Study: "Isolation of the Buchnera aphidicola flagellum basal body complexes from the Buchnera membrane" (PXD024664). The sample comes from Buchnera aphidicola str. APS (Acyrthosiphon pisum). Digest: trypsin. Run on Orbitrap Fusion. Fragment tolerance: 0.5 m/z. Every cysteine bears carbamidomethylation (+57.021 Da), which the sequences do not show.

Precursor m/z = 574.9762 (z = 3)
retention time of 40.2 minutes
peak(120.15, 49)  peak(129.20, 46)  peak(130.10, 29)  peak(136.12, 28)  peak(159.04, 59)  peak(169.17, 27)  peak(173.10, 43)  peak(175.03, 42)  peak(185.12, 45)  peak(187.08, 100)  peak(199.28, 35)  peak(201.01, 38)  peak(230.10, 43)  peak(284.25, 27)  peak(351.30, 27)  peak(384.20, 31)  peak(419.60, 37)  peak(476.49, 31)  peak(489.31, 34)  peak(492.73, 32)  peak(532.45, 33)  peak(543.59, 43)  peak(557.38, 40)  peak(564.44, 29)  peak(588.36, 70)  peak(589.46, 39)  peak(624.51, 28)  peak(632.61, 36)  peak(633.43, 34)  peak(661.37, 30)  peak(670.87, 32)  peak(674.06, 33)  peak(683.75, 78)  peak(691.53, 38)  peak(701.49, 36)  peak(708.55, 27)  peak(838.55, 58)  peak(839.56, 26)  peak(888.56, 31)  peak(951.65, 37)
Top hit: DNQTSILIHIVQGER 0.99
Modifications: none | Monoisotopic mass: 1721.9060 Da | Mass error: +0.4 ppm | Explained intensity: 33% | Cleavages seen: 8 of 14 | Order not fixed by the main ion series: D1-N2, T4-L7, Q12-E14
Fragment matches:
| m/z | ion |
|---|---|
| 175.03 | y1 |
| 230.10 | b2 |
| 351.30 | y6++ |
| 419.60 | y7++ |
| 476.49 | y8++ |
| 489.31 | y4 |
| 588.36 | y5 |
| 683.75 | y12++ |
| 701.49 | y6 |
| 838.55 | y7 |
| 839.56 | y7 13C |
| 951.65 | y8 |